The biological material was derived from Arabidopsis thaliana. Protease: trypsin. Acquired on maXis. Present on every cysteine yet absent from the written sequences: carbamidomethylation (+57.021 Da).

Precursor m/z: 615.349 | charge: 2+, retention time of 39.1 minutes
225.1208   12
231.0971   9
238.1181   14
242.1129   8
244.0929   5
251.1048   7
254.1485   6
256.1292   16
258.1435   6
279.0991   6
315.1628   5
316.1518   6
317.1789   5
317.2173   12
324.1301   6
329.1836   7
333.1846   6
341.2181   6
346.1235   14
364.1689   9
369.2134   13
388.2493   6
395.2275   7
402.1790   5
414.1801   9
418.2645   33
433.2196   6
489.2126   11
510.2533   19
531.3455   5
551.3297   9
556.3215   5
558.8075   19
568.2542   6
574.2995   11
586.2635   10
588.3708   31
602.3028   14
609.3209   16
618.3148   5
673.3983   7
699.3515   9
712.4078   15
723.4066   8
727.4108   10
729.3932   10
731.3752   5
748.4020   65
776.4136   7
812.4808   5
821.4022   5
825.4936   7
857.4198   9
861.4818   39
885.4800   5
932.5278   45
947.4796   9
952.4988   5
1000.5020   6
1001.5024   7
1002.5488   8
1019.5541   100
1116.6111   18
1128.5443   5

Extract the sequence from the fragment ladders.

Given a precursor m/z of 615.349 and a charge of 2+, the neutral mass equals 1228.683 Da.

y series read C-terminus first; origin at water plus a proton (19.018):
y? 317.2173: +298.1995 = residues not identified by this step
y? 418.2645: +101.0472 = T
y? 531.3455: +113.0810 = L/I
y? 588.3708: +57.0253 = G
y? 748.4020: +160.0312 = C(+57.02)
y? 861.4818: +113.0798 = L/I
y? 932.5278: +71.0460 = A
y? 1019.5541: +87.0263 = S
y? 1116.6111: +97.0570 = P
From the end of the y ladder to the whole peptide (MH+): 113.08 = L/I

b ladder from the N-terminus, baseline proton = 1.007:
b? 369.2134: +368.2061 = residues not identified by this step
b? 699.3515: +330.1381 = residues not identified by this step

Combined: LPSALCGLT{298.1995}. These steps give only the mass of each gap. Read L as L or I.

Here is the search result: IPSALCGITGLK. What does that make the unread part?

Gap 298.1995 -> GLK (298.200)
Calculated mass 1228.685 Da; observed 1228.683 Da.

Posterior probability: 99%
Ions assigned:
238.12 int PSA-H2O
256.13 int PSA
317.22 y3
329.18 int GITG
341.22 a4
369.21 b4
402.18 int ALCG
418.26 y4
531.35 y5
558.81 y11(2+)
586.26 int PSALCG
588.37 y6
699.35 b7
731.38 y7-NH3
748.40 y7
861.48 y8
932.53 y9
952.50 b10-H2O
1019.55 y10
1116.61 y11